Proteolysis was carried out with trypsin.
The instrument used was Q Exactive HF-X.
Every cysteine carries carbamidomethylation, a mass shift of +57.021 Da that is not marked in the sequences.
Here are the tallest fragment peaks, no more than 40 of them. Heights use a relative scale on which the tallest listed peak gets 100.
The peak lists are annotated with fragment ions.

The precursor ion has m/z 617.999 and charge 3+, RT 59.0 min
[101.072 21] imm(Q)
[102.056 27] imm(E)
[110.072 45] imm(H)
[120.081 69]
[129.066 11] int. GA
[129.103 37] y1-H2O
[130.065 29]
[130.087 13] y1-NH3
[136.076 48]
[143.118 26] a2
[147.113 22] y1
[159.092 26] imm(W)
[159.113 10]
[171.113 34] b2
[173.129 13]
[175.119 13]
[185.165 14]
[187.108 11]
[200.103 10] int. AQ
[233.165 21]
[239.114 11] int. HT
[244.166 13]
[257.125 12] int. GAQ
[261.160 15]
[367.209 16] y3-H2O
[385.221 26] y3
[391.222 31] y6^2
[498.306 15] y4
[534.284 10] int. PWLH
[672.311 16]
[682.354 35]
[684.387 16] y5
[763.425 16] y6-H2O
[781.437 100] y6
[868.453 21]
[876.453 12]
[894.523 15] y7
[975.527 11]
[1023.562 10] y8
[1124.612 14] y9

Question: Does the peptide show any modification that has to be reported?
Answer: No, there is none to report.

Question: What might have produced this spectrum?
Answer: LGAQATWTELPWLHTK, almost certain, 99%